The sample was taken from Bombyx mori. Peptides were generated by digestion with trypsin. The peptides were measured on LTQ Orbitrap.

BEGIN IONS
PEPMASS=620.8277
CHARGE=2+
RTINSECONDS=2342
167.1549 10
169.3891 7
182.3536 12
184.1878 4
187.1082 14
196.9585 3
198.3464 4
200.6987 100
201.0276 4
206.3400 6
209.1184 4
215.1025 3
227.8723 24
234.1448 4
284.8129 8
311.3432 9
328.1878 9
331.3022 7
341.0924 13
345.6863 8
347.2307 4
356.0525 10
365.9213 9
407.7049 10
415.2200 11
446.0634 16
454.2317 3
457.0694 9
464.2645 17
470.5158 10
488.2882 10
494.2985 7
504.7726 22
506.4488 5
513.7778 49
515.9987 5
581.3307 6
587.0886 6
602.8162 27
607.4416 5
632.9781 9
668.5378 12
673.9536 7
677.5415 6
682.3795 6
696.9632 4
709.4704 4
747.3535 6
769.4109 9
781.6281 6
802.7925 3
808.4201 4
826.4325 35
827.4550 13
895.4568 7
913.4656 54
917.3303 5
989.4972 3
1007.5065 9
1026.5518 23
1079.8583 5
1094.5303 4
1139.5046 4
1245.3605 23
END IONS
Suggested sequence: N(deam)VLSGSTSFISK (secure, 98%)
Chemical formula: C54H89N13O20; Precursor mass error: +5.0 ppm; Bonds covered: 10 of 11; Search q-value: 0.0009; Observed mass: 1239.641 Da
Marked peaks: 187.1082: a2; 215.1025: b2; 234.1448: y2; 328.1878: b3; 347.2307: y3; 415.2200: b4; 454.2317: b5-18; 494.2985: y4; 504.7726: y10-18^2+; 513.7778: y10^2+; 581.3307: y5; 682.3795: y6; 747.3535: b8; 769.4109: y7; 808.4201: y8-18; 826.4325: y8; 895.4568: y9-18; 913.4656: y9; 989.4972: b10-18; 1007.5065: b10; 1026.5518: y10; 1094.5303: b11